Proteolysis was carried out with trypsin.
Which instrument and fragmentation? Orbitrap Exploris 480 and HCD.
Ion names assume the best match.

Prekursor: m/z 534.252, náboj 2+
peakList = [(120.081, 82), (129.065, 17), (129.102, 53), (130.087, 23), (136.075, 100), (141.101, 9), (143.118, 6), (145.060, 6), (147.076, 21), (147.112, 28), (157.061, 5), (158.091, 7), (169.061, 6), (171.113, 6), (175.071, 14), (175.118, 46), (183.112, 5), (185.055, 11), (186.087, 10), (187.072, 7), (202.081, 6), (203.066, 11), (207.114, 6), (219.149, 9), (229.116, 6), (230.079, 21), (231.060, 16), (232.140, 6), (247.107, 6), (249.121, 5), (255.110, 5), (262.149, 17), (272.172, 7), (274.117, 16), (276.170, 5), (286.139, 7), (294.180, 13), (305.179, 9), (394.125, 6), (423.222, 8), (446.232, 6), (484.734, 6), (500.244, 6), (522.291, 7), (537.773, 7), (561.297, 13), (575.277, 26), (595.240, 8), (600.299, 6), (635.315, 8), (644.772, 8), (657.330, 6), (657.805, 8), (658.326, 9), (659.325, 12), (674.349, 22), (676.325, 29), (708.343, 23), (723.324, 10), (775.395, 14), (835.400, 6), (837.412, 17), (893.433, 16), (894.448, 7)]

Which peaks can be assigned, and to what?
* 147.112 = y1
* 294.180 = y2
* 423.222 = y3
* 522.291 = y4
* 893.433 = y8
* 175.071 = b2
* 129.102 = y1-H2O
* 130.087 = y1-NH3
* 276.170 = y2-H2O
* 157.061 = b2-H2O
* 147.076 = a2
* 286.139 = int GEV
* 120.081 = imm F

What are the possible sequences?
SSGQGEVEFK 0.99

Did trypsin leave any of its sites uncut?
None present.

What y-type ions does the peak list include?
y1, y2, y3, y4 and y8.

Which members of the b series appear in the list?
b2.